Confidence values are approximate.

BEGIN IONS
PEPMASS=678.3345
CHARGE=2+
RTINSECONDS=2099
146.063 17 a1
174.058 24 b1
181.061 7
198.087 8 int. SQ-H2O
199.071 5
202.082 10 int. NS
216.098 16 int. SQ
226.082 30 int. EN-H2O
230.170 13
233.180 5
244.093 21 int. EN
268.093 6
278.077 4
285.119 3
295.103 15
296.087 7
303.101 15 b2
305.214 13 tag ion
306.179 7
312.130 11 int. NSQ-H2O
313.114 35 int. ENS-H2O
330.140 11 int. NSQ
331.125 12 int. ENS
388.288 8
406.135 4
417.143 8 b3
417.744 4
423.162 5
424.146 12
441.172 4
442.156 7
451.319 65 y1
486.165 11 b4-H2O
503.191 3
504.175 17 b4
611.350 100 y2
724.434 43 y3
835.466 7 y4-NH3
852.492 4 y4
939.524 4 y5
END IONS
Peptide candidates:
1. [Acetyl]-MENSQLC[Carbamidomethyl]K[TMTpro]: firm, 99%
Modifications: acetylation on the N-terminus, carbamidomethylation on C7 and a TMTpro tag on K8
Elemental formula: C49[13C]7H95N13[15N]2O19S2
Theoretical neutral mass: 1354.6546 Da
Mass error: -0.1 ppm
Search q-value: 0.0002
Protein: Heterogeneous nuclear ribonucleoprotein A0 (Hnrnpa0, A0ABK0LU98)
Position in protein: 1-8
Organism: Rattus norvegicus
Observed mass: 1354.654 Da

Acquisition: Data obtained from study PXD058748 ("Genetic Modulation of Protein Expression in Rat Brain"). Derived from Rattus norvegicus. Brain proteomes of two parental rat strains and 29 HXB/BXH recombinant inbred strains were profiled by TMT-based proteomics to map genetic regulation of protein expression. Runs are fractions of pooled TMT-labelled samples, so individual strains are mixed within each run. Sample details: material: whole brain. Proteolysis: trypsin. Recorded with HCD fragmentation (instrument: Orbitrap Fusion).